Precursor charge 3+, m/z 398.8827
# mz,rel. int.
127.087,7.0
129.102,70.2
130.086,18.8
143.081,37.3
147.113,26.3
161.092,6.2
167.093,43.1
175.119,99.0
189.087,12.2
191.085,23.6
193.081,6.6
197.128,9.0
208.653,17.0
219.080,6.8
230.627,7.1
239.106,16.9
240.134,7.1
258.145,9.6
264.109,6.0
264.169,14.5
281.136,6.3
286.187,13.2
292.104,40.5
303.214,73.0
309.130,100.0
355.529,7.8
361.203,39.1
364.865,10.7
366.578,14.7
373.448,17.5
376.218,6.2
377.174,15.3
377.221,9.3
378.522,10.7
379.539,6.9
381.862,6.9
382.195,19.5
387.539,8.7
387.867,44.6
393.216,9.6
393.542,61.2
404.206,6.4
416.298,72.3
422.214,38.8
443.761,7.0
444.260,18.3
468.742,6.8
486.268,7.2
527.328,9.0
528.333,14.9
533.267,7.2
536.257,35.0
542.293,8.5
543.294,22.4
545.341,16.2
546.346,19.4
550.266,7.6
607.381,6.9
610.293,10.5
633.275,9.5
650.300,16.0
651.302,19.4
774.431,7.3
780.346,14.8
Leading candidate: NH(+57.02)INNELKR
Match confidence: 65%
Alternatives: (+57.02)-NHINNELKR, probability 10%
Localization is not certain.
Neutral mass: 1193.626 Da
Explained peaks under the best match:
175.119 → y1
303.214 → y2
416.298 → y3
208.653 → y3(2+)
545.341 → y4
443.761 → y7(2+)
309.130 → b2
422.214 → b3
536.257 → b4
650.300 → b5
286.187 → y2-NH3
527.328 → y4-H2O
264.169 → y4-H2O(2+)
292.104 → b2-NH3
404.206 → b3-H2O
633.275 → b5-NH3
281.136 → a2

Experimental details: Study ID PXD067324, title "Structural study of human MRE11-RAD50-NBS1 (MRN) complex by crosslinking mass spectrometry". Organism(s): Homo sapiens. Recorded for this sample: material: purified recombinant MRN complex with ATM and DNA; strain: Expi293F (expression host); treatment: BS3 crosslinking with 80 bp dsDNA, ATP and ATM; extract: in-gel trypsin digest. Enzyme used for proteolysis: trypsin. The measurements were made on Orbitrap Exploris 480. Fragment m/z values are singly charged equivalents where a charge could be assigned, and as recorded otherwise.